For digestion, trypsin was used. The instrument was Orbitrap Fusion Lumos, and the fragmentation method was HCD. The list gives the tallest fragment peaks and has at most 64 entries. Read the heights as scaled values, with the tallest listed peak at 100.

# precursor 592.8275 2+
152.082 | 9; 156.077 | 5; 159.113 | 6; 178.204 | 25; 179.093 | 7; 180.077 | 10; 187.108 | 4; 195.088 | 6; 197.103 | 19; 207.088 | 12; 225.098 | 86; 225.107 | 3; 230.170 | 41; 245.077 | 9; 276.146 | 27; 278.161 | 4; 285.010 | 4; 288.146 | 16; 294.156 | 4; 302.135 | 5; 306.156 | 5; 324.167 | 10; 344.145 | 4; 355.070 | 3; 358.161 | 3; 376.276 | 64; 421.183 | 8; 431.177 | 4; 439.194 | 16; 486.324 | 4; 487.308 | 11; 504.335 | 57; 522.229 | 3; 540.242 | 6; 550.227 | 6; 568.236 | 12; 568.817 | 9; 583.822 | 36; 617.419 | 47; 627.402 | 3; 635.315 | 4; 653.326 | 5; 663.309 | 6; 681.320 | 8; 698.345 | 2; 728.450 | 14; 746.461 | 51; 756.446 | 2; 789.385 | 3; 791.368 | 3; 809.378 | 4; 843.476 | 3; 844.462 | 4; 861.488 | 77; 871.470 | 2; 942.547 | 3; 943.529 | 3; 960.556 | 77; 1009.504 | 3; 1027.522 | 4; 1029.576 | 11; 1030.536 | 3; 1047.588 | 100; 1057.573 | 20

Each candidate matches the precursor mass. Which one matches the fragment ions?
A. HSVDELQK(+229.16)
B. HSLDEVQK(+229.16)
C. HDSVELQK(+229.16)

Pick A, HSVDELQK(+229.16). Count the b and y ions that match: 13 for A, 7 for B and 9 for C.

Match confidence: very high
Annotation:
y_7 1047.588
b_2 225.098
y_6 960.556
y_5 861.488
y_1 376.276
y_2 504.335
y_4 746.461
y_3 617.419
tag ion 230.170
p-H2O++ 583.822
a_2 197.103
b_4 439.194
y_4-H2O 728.450
b_2-H2O 207.088
b_5 568.236
y_2-NH3 487.308
y_7-H2O 1029.576
b_3 324.167
int DE 245.077
b_4-H2O 421.183
b_6 681.320
b_5-H2O 550.227
int SV-CO 159.113
a_5 540.242
b_6-H2O 663.309
int SVD 302.135
b_3-H2O 306.156
a_6 653.326
int SV 187.108
b_7 809.378
int SVDE 431.177
int VDE 344.145
y_5-NH3 844.462
y_2-H2O 486.324
y_5-H2O 843.476
y_6-NH3 943.529
b_7-H2O 791.368
y_6-H2O 942.547
int DEL 358.161